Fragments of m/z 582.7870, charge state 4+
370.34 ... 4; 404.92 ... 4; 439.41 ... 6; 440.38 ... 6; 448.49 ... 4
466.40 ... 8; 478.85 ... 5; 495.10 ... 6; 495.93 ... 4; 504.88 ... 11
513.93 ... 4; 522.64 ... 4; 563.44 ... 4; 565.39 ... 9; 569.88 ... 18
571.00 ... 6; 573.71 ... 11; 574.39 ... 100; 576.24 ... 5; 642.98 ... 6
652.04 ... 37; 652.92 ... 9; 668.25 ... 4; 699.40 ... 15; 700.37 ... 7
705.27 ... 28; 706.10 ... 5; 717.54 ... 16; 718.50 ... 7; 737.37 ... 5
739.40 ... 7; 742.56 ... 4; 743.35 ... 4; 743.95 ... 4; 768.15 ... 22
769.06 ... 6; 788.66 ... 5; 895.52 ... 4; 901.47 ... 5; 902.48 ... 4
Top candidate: TNLHVTQTMEELC[+57.0215]ANPDVKK
Est. probability: 99%
Elemental formula: C97H162N28O34S2 | Mass error: -2.6 ppm | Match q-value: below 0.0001 | Measured neutral mass: 2327.119 Da | Order not shown by the fragments: T1-N2, L3-H4, T6-Q7, E10-L12, C13-K20
Annotated peaks: 466.40 (b4) | 565.39 (b5) | 652.04 (y11++) | 699.40 (b12++) | 705.27 (y18+++) | 717.54 (y12++) | 768.15 (y13++) | 895.52 (b8)

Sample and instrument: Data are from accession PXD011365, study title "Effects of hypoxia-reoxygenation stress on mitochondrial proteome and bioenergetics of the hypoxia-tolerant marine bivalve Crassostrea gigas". The sample was prepared from Magallana gigas. The proteins were cleaved with trypsin. The fragment scans are low resolution (about ±0.5 m/z).